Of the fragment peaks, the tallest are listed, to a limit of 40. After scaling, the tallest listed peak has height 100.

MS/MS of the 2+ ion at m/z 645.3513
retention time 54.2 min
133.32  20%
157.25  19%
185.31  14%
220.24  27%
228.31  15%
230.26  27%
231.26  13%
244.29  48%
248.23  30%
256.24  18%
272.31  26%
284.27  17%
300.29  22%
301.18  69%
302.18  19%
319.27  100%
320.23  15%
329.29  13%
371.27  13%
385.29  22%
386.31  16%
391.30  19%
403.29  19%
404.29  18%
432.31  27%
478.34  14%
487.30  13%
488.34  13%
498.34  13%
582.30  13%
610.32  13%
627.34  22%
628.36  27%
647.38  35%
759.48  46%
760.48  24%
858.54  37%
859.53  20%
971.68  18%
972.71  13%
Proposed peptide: C[Carbamidomethyl]SALVLPASFPK
Confidence: secure, 99%
PTMs: carbamidomethylation on C1
Chemical formula: C59H96N14O16S
Precursor error: +2.4 ppm
Backbone bonds with an ion: 7 of 11
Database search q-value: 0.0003
Source protein: Prolyl endopeptidase-like (Tb07.26A24.30, Q57XB0)
Taxon: Trypanosoma brucei
Measured neutral mass: 1288.688 Da
Order not fixed by the main ion series: C1-S2, L6-A8, P11-K12
Peak labels:
133.32  20% = ?
157.25  19% = ?
185.31  14% = ?
220.24  27% = a2
228.31  15% = ?
230.26  27% = ?
231.26  13% = ?
244.29  48% = y2
248.23  30% = b2
256.24  18% = ?
272.31  26% = ?
284.27  17% = ?
300.29  22% = ?
301.18  69% = b3-H2O
302.18  19% = ?
319.27  100% = b3
320.23  15% = ?
329.29  13% = ?
371.27  13% = ?
385.29  22% = ?
386.31  16% = ?
391.30  19% = y3
403.29  19% = ?
404.29  18% = ?
432.31  27% = b4
478.34  14% = y4
487.30  13% = ?
488.34  13% = ?
498.34  13% = ?
582.30  13% = ?
610.32  13% = ?
627.34  22% = ?
628.36  27% = ?
647.38  35% = ?
759.48  46% = y7
760.48  24% = y7 isotope
858.54  37% = y8
859.53  20% = y8 isotope
971.68  18% = y9
972.71  13% = y9 isotope

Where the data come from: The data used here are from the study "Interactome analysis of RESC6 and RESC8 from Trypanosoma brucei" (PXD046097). Sample source (organism): Trypanosoma brucei. Recorded for this sample: strain: procyclic form 29-13; material: mitochondrial extract; extract: streptavidin pulldown of biotinylated proteins; genotype: RESC8-TurboID, RESC14 RNAi. The digesting enzyme was trypsin. For these measurements the instrument was Orbitrap Fusion Lumos and fragmentation was done by HCD. The fragment scans are low resolution (about ±0.5 m/z).